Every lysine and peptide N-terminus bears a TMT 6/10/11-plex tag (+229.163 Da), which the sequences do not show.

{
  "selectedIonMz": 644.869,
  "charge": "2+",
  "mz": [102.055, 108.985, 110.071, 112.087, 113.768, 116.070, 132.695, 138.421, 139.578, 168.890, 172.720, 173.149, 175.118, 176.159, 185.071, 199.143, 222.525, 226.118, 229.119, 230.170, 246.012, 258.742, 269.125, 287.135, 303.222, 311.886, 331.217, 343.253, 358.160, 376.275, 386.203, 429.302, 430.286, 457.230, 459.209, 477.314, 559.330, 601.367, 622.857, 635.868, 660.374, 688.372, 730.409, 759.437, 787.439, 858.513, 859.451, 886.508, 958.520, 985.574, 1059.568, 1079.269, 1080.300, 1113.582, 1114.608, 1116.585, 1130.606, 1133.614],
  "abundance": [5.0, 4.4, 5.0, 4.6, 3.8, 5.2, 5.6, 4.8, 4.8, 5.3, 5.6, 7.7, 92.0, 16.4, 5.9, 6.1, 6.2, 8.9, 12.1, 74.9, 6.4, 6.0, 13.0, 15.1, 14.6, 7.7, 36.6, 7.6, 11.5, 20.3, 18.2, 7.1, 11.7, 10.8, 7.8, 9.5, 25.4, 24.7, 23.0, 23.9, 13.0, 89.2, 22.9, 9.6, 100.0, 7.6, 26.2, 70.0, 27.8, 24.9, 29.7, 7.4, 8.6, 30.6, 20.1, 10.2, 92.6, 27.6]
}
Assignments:
y1	175.118
y5	601.367
y6	730.409
y7	859.451
y8	958.520
b1	331.217
b2	430.286
b3	559.330
b4	688.372
b5	787.439
b6	886.508
b7	985.574
y2-NH3	287.135
y3-NH3	386.203
a1	303.222
a4	660.374
a6	858.513
precursor-H2O++	635.868
int VV	199.143
int VE	229.119
int VEE	358.160
int VEEV	457.230
Imm-E	102.055
Imm-R-NH3	112.087
intact tag	230.170
Putative peptide: TVEEVVVER (99%)
PTMs: only the fixed ones
Intensity explained: 64%
Bonds covered: 8 of 8
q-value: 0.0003
From protein: Tight junction protein 1 (TJP1, O97758)
Organism: Canis lupus
Residues the ladder does not order: none

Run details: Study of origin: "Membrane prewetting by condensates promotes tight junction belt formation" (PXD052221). The sample comes from Canis lupus familiaris. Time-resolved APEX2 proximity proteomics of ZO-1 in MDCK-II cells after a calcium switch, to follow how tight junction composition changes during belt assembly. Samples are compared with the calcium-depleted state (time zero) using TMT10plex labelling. APEX2 biotin-phenol labelling, SP3 digestion with trypsin, TMT10plex labelling, high-pH fractionation into 6 fractions, nanoLC on Orbitrap Fusion Lumos, data-dependent acquisition. Experimental condition: strain: MDCK-II. Proteins were cut into peptides with trypsin. The peptides were measured on Orbitrap Fusion Lumos.